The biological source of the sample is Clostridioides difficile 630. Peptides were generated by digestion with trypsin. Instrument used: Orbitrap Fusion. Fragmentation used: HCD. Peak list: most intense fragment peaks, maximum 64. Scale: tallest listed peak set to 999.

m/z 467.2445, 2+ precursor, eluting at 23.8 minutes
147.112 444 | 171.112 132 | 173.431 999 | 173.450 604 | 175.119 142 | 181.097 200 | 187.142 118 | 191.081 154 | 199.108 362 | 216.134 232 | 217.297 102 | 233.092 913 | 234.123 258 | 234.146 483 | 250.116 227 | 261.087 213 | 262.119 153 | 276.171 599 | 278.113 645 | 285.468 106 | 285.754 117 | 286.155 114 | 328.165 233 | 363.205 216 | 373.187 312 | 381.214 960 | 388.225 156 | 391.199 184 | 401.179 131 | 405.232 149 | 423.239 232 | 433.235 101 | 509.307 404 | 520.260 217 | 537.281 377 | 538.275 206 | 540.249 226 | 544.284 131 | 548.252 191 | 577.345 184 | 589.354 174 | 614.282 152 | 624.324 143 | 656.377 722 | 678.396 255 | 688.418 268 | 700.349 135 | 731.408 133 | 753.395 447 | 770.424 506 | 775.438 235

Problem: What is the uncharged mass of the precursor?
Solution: Result 932.474 Da; calc: (m/z − 1.00728) × 2.

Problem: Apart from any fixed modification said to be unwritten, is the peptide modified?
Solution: No.

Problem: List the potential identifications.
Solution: YNFKFSK
Estimated confidence: almost certain, 99%

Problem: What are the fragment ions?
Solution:
- y1, 147.112
- y2, 234.146
- y3, 381.214
- y4, 509.307
- y5, 656.377
- y6, 770.424
- b2, 278.113
- b5, 700.349
- y2-H2O, 216.134
- y3-H2O, 363.205
- y6-NH3, 753.395
- b2-NH3, 261.087
- a2, 250.116
- int FKF, 423.239
- int NFKF, 537.281

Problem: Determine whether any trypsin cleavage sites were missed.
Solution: After K4; 1 in total.

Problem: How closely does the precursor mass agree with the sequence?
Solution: With a calculated m/z of 467.2451, the error comes to -1.2 ppm.